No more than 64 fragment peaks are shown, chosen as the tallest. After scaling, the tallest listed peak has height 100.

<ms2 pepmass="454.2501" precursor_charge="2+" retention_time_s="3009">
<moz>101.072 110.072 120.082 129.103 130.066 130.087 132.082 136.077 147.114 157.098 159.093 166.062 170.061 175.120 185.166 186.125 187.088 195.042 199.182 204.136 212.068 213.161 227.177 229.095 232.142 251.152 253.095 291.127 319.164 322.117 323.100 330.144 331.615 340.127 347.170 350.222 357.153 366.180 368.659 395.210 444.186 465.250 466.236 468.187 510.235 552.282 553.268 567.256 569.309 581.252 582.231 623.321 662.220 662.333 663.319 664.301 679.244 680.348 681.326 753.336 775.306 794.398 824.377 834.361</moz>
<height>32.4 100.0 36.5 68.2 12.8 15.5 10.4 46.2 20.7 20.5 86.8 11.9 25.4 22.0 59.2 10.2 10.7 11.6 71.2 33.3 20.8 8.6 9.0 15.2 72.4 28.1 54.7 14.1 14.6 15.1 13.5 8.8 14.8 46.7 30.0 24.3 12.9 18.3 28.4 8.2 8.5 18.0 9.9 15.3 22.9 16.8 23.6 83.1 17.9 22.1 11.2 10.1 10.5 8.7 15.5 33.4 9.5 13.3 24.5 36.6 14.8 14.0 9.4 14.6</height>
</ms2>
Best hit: LIQSFDGK
Reliability: very high, 99%
PTMs: none; Formula: C41H66N10O13; Calculated monoisotopic mass: 906.4811 Da; Error: +5.0 ppm; Matched intensity: 26%; Bonds covered: 6 of 7
Peaks accounted for:
y1	147.114
y2	204.136
y3	319.164
y4	466.236
y5	553.268
y6	681.326
b2	227.177
y1-H2O	129.103
y1-NH3	130.087
y2-H2O	186.125
y6-H2O	663.319
y6-NH3	664.301
a2	199.182
immonium Q	101.072
immonium F	120.082

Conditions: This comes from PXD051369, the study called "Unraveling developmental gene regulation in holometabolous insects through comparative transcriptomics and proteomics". The biological source of the sample is Bombyx mori. Sample details: material: whole animal; time: egg, freshly laid (white); stage: egg. Protein digestion was performed with trypsin. Instrument: Orbitrap Exploris 480, HCD.